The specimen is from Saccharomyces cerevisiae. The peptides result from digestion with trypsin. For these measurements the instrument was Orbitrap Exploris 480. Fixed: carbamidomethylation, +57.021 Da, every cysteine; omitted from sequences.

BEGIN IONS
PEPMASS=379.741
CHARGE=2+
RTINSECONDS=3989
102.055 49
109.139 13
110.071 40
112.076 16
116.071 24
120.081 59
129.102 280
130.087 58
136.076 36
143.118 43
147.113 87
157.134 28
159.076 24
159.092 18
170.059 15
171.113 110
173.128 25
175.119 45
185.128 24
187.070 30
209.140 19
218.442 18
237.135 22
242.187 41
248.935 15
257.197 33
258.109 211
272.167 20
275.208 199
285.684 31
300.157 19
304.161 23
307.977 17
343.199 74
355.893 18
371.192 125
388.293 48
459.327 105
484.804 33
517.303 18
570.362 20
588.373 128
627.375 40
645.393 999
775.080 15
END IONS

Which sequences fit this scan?
GLEAIKK
Reliability: 98%
Alternative assignments: none in contention

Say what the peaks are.
mz,ion
102.055,immonium E
129.102,y1-H2O
130.087,y1-NH3
143.118,a2
147.113,y1
171.113,b2
257.197,y2-H2O
275.208,y2
285.684,y5-H2O^2
300.157,b3
343.199,a4
371.192,b4
388.293,y3
459.327,y4
570.362,y5-H2O
588.373,y5

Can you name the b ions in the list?
b2, b3 and b4.

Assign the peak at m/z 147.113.
The annotation at m/z 147.113 is y1, which stands for the last residue (K), charge 1+.